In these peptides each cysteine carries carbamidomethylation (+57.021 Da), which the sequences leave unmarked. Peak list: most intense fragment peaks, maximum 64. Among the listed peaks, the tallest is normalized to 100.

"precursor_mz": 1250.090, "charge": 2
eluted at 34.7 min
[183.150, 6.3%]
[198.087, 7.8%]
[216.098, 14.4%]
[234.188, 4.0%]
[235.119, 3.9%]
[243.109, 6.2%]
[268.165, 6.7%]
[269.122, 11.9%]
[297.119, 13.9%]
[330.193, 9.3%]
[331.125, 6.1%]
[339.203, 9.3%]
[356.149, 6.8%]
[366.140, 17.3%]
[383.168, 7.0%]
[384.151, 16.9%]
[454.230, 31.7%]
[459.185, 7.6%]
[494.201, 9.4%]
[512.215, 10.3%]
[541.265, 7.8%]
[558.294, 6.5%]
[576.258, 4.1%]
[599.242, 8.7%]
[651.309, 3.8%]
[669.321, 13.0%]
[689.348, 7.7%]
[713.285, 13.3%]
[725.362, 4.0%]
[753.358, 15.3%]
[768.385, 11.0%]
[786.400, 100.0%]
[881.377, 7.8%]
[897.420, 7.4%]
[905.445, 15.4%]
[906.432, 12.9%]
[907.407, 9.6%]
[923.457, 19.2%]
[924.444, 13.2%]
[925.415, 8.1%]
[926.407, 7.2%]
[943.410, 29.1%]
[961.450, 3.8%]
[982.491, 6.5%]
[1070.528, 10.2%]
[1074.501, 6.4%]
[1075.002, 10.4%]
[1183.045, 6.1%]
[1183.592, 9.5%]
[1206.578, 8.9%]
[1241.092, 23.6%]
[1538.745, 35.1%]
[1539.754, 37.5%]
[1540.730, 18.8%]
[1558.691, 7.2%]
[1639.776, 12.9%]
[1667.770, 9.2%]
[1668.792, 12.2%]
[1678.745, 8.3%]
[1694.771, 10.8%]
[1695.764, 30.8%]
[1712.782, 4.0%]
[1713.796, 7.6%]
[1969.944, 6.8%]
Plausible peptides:
* QGGASQSDKTPEELFHPLGADSQV with an M+1 precursor (0.90)
Intensity explained: 71%
Protein match: Solute carrier family 2, facilitated glucose transporter member 1 (SLC2A1, P11166)
Protein positions: 469-492
Taxon: Homo sapiens
Neutral mass: 2498.165 Da (M+1 peak)
Order not shown by the fragments: Q1-G3, A4-Q6, S7-K9, P11-E13, G19-V24
Peak assignments:
y6: 576.258
y7: 689.348
y8: 786.400
y9: 923.457
y10: 1070.528
y11: 1183.592
y14: 1538.745
y15: 1639.776
y18: 1969.944
b3: 243.109
b16: 1712.782
y8-H2O: 768.385
y9-H2O: 905.445
y9-NH3: 906.432
b4-NH3: 297.119
b5-H2O: 383.168
b5-NH3: 384.151
b6-NH3: 512.215
b7-NH3: 599.242
b8-H2O: 713.285
b10-NH3: 943.410
b15-NH3: 1558.691
b16-H2O: 1694.771
b16-NH3: 1695.764
b21-H2O++: 1074.501
b21-NH3++: 1075.002
precursor-NH3++: 1241.092
int(SQ-H2O): 198.087
int(SQ): 216.098
int(HP): 235.119
int(PLG): 268.165
int(QSD): 331.125
int(PLGA): 339.203
int(PLGAD): 454.230
int(PEELFH): 753.358
y14 iso1: 1539.754
b16 iso1: 1713.796

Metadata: The sample is from Homo sapiens. Sample conditions: material: lung tissue; clinical group: adjacent non-tumor lung; method: label-free LC-MS/MS, Q Exactive, basic reversed-phase fractionation; fraction: bRPLC fraction 08. Peptides were fragmented with HCD.